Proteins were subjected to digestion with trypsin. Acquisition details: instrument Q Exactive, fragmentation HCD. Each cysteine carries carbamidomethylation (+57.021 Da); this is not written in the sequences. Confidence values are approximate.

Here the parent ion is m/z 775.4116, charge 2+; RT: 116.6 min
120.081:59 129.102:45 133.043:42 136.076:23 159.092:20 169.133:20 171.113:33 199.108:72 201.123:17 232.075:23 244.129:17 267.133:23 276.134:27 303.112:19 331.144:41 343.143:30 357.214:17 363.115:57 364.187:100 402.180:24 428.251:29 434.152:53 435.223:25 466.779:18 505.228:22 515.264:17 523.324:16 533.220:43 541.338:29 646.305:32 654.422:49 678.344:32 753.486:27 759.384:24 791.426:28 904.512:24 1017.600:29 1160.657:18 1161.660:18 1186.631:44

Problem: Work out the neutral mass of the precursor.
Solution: In daltons, 1548.809, from (m/z − 1.00728) × 2.

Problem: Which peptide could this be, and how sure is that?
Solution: MACAVLLLDKAPTF (confident, 99%)

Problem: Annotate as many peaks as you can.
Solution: {"364.187": "y3", "199.108": "internal-PT", "120.081": "F immonium", "363.115": "b3", "434.152": "b4", "1186.631": "b11", "533.220": "b5", "133.043": "C(cam) immonium", "331.144": "internal-CAV", "171.113": "internal-AV", "646.305": "b6", "678.344": "y6", "1017.600": "y9", "428.251": "internal-LDKA", "791.426": "y7", "435.223": "y4", "759.384": "b7", "402.180": "internal-ACAV", "904.512": "y8", "267.133": "y2", "232.075": "internal-AC", "505.228": "a5", "303.112": "internal-ACA", "244.129": "internal-DK", "357.214": "internal-LDK"}

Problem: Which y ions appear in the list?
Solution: y2, y3, y4, y6, y7, y8 and y9.

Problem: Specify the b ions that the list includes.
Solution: b3, b4, b5, b6, b7 and b11.

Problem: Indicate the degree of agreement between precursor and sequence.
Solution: m/z calculated: 775.4095. Resulting error: +2.7 ppm.